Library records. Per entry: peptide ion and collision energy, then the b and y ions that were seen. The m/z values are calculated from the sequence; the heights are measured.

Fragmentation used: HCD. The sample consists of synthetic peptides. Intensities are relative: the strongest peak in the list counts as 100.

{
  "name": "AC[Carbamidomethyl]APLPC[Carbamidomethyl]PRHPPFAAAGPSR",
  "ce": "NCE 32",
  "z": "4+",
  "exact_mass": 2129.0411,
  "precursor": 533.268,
  "peakList": [[175.119, 4, "y1"], [232.075, 32, "b2"], [303.112, 6, "b3"], [359.204, 4, "y3"], [416.225, 12, "y4"], [437.233, 6, "y9++"], [485.759, 44, "y10++"], [487.262, 13, "y5"], [539.940, 33, "y15+++"], [558.299, 9, "y6"], [577.635, 5, "y16+++"], [609.986, 14, "y17+++"], [629.337, 13, "y7"], [633.665, 20, "y18+++"], [680.865, 13, "y13++"], [751.363, 1, "b13++"], [760.881, 5, "y14++"], [776.405, 6, "y8"], [809.407, 100, "y15++"], [865.949, 11, "y16++"], [873.458, 9, "y9"], [914.475, 8, "y17++"], [970.510, 5, "y10"], [1107.569, 1, "y11"]]
}

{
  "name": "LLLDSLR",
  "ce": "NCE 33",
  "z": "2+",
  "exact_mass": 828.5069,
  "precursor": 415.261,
  "peakList": [[175.119, 22, "y1"], [227.175, 18, "b2"], [288.203, 4, "y2"], [375.235, 53, "y3"], [490.262, 33, "y4"], [603.346, 100, "y5"], [716.430, 33, "y6"]]
}

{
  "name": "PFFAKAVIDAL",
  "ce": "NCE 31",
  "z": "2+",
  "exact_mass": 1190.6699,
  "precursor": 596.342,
  "peakList": [[132.102, 86, "y1"], [203.139, 88, "y2"], [245.128, 100, "b2"], [318.166, 13, "y3"], [392.197, 23, "b3"], [437.763, 7, "b8++"], [463.234, 24, "b4"], [495.276, 40, "b9++"], [530.795, 19, "b10++"], [591.329, 24, "b5"], [662.366, 29, "b6"], [761.434, 51, "b7"], [800.488, 15, "y8"], [874.519, 33, "b8"], [947.556, 68, "y9"], [989.545, 30, "b9"], [1060.583, 24, "b10"], [1094.625, 22, "y10"]]
}

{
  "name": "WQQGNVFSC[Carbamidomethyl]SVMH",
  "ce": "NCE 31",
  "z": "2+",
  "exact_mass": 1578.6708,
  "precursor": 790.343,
  "peakList": [[156.077, 100, "y1"], [287.117, 39, "y2"], [315.145, 48, "b2"], [386.186, 5, "y3"], [434.178, 4, "y7++"], [443.204, 10, "b3"], [473.218, 13, "y4"], [569.244, 4, "y10++"], [633.248, 16, "y5"], [697.303, 3, "y12++"], [713.337, 3, "b6"], [720.280, 35, "y6"], [867.349, 42, "y7"], [966.417, 12, "y8"], [1080.460, 8, "y9"], [1137.482, 26, "y10"], [1265.540, 14, "y11"]]
}

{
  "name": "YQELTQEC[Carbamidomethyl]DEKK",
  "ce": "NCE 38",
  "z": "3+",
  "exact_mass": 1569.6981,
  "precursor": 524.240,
  "peakList": [[147.113, 71, "y1"], [275.208, 71, "y2"], [292.129, 100, "b2"], [404.250, 43, "y3"], [421.172, 57, "b3"], [519.232, 21, "y8++"], [519.277, 21, "y4"], [679.308, 100, "y5"], [808.351, 100, "y6"], [936.409, 29, "y7"], [1037.457, 71, "y8"]]
}

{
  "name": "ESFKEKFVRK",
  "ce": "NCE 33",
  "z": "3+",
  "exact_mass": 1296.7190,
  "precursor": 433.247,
  "peakList": [[147.113, 4, "y1"], [217.082, 3, "b2"], [275.179, 16, "y4++"], [303.214, 13, "y2"], [339.227, 6, "y5++"], [402.282, 57, "y3"], [403.748, 17, "y6++"], [467.795, 33, "y7++"], [492.245, 7, "b4"], [541.329, 19, "y8++"], [549.351, 100, "y4"], [576.314, 14, "b9++"], [584.846, 16, "y9++"], [621.288, 3, "b5"], [677.446, 25, "y5"], [806.488, 40, "y6"], [934.583, 5, "y7"]]
}

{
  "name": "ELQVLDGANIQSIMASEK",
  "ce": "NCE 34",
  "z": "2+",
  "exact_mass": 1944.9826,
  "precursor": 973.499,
  "peakList": [[147.113, 18, "y1"], [243.134, 21, "b2"], [276.155, 8, "y2"], [363.187, 29, "y3"], [371.193, 100, "b3"], [434.225, 36, "y4"], [470.261, 22, "b4"], [565.265, 54, "y5"], [583.345, 6, "b5"], [678.349, 19, "y6"], [765.381, 39, "y7"], [893.440, 29, "y8"], [1006.524, 17, "y9"], [1120.567, 22, "y10"], [1248.625, 42, "y12"], [1363.652, 40, "y13"], [1476.736, 32, "y14"], [1575.805, 13, "y15"]]
}

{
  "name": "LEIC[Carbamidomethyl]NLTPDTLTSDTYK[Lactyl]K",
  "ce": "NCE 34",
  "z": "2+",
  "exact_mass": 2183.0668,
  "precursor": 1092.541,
  "peakList": [[147.113, 7, "y1"], [243.134, 54, "b2"], [347.229, 30, "y2"], [356.218, 12, "b3"], [510.292, 8, "y3"], [611.340, 22, "y4"], [630.292, 2, "b5"], [721.357, 2, "y12++"], [726.367, 14, "y5"], [813.399, 13, "y6"], [914.447, 23, "y7"], [1027.531, 10, "y8"], [1128.578, 14, "y9"], [1243.605, 7, "y10"], [1340.658, 100, "y11"], [1441.706, 34, "y12"], [1554.790, 8, "y13"], [1668.833, 6, "y14"]]
}